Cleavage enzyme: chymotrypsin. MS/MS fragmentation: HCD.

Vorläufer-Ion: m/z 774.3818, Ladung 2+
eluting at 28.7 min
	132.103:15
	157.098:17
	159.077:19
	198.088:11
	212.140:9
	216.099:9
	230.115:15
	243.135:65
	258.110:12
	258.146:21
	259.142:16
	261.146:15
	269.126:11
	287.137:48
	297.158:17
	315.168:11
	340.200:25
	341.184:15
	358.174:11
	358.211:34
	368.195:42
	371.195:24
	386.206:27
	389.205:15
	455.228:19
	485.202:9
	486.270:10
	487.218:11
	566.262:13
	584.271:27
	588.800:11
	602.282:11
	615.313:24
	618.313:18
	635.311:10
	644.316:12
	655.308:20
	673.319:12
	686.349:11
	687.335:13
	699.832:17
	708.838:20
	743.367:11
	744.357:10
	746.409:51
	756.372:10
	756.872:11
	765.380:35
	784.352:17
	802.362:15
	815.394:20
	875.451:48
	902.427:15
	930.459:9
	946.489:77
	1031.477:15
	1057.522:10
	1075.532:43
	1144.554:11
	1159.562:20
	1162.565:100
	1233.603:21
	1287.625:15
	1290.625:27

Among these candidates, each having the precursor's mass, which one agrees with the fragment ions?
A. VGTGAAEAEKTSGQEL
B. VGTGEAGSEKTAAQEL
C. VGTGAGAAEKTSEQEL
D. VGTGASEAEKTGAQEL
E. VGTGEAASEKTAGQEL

Which one? D, VGTGASEAEKTGAQEL.

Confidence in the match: secure
Fragment annotation:
  1162.565 y11
  946.489 y9
  243.135 y2-H2O
  746.409 y7
  875.451 y8
  287.137 int(GTGA)
  1075.532 y10
  368.195 b5-H2O
  765.380 prec-H2O^2
  358.211 a5
  584.271 b7-H2O
  1290.625 y13
  386.206 b5
  371.195 y3-H2O
  258.146 b3
  1233.603 y12
  1159.562 b13
  708.838 b15^2
  655.308 b8-H2O
  159.077 int(GT)
  455.228 b6-H2O
  618.313 y6
  784.352 b9-H2O
  157.098 b2
  699.832 b15-H2O^2
  297.158 b4-H2O
  802.362 b9
  261.146 y2
  230.115 int(TGA)
  1287.625 b14
  389.205 y3
  132.103 y1
  687.335 y14-H2O^2
  673.319 b8
  644.316 b14^2
  258.110 int(QE)
  198.088 int(GTG-H2O)
  602.282 b7
  358.174 int(TGAQ)
  1144.554 y11-H2O
  315.168 b4
  1057.522 y10-H2O
  635.311 b14-H2O^2
  930.459 b10
  216.099 int(GTG)